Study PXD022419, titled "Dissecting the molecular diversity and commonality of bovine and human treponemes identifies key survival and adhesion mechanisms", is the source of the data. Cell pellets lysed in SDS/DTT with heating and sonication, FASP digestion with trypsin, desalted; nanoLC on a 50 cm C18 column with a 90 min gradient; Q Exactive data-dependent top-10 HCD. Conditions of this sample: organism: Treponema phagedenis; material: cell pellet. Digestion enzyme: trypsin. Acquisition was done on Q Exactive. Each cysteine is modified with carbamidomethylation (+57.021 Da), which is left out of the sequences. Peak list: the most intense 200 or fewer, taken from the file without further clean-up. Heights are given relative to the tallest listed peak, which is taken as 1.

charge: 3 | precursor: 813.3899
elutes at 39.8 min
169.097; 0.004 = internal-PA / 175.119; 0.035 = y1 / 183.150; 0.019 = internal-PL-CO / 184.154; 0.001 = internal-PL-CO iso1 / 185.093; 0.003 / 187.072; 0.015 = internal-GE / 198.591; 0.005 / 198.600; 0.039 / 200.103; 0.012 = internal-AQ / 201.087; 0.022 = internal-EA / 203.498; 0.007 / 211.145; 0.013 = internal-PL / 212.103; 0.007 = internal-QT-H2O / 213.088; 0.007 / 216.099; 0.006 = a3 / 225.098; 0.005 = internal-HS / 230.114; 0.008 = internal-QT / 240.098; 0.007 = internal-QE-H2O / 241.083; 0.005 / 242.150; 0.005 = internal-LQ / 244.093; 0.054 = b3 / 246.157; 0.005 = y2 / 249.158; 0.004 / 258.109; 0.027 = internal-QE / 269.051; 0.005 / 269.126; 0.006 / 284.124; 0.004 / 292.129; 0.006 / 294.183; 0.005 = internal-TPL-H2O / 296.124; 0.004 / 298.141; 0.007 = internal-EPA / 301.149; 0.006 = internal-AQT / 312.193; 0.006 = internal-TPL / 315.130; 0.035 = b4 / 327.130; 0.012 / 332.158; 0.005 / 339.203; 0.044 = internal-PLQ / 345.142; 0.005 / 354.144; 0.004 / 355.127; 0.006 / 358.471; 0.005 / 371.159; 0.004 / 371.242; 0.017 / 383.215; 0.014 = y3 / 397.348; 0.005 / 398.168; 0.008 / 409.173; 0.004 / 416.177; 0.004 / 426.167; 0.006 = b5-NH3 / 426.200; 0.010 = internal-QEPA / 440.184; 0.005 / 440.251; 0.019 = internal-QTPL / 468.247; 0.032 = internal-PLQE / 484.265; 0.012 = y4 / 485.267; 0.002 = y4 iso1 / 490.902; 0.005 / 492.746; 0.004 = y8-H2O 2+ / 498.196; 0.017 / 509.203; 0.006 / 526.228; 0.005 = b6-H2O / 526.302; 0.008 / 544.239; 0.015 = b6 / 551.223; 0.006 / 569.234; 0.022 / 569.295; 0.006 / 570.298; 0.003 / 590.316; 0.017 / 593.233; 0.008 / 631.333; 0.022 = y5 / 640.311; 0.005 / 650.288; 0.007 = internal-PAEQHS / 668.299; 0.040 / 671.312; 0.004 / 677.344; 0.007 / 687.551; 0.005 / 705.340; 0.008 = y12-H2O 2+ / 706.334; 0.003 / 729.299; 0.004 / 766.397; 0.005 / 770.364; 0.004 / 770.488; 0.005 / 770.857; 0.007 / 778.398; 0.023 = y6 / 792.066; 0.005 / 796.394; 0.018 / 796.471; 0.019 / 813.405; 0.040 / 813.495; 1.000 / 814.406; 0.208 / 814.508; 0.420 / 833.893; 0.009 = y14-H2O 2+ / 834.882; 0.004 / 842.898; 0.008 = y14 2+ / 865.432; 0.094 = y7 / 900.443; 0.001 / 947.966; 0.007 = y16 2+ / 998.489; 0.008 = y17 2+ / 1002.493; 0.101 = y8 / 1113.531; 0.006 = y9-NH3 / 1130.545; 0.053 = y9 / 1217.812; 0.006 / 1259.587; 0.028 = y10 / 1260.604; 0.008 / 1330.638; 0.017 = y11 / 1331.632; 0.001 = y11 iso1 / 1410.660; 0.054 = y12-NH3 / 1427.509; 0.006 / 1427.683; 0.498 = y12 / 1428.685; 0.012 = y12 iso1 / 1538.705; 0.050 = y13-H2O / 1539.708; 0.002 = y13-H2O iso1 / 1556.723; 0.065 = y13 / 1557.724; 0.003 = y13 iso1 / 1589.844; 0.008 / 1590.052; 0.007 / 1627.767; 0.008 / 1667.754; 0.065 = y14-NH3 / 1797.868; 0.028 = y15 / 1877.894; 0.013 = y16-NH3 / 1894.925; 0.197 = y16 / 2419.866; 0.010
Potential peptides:
  GGEAQTPLQEPAEQHSFFTHAR | 99%
Elemental formula: C106H156N32O35
Theoretical neutral mass: 2437.1411 Da
Error: +2.8 ppm
Explained intensity: 46%
Bond coverage: 19 of 21
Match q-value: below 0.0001